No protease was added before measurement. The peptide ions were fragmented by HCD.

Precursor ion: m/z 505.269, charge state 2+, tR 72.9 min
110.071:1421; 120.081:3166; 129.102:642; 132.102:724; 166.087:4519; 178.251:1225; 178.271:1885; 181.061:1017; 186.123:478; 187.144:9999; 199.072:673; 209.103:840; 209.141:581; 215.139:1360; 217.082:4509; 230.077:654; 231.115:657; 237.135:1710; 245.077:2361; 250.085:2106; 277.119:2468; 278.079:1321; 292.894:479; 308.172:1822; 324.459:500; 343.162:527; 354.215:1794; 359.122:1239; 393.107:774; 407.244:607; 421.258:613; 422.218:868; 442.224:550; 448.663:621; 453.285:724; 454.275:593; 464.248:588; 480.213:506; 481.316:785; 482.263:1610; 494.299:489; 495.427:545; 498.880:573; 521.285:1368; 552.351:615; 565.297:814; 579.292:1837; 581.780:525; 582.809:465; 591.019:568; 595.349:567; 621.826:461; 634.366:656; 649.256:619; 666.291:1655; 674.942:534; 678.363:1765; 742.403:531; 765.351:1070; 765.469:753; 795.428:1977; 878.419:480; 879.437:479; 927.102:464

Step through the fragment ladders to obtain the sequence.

Given a precursor m/z of 505.269 and a charge of 2+, the neutral mass equals 1008.523 Da.

y ions: C-terminus first, starting mass water plus a proton (19.018):
y1 132.102: +113.084 = L/I
y 481.316: +349.214 = an open gap
y 552.351: +71.035 = A
y 765.469: +213.118 = perhaps G + R, or N + V (order unknown)
The whole peptide (MH+) lies 244.06 above the last y ion, matching perhaps D + E (order unknown)

We read the b series from the N-terminus, starting from a proton (1.007):
b2 245.077: +244.070 = perhaps D + E, or M(+15.99) + P (order unknown)
b3 359.122: +114.045 = N
b 666.291: +307.169 = an open gap
b 765.351: +99.060 = V
Final b -> MH+ less water: 226.17 = possibly L/I + L/I

From b 359.122, y 552.351 and the neutral mass: 99.06 = V
From b 666.291, y 481.316 and the neutral mass: 137.07 = H
From b 765.351, y 132.102 and the neutral mass: 113.09 = L/I

The steps fix {244.070}NVAHVLL, where a mass stands for residues that they leave open. L is written for L/I.

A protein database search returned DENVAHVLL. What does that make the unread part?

Gap 244.070 -> DE (244.070)
Whole peptide: calculated 1008.524 Da, measured 1008.523.

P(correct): 99%
Peaks accounted for: 110.071 H immonium; 132.102 y(1); 217.082 a(2); 245.077 b(2); 359.122 b(3); 481.316 y(4); 552.351 y(5); 649.256 b(6)-NH3; 666.291 b(6); 765.351 b(7); 765.469 y(7)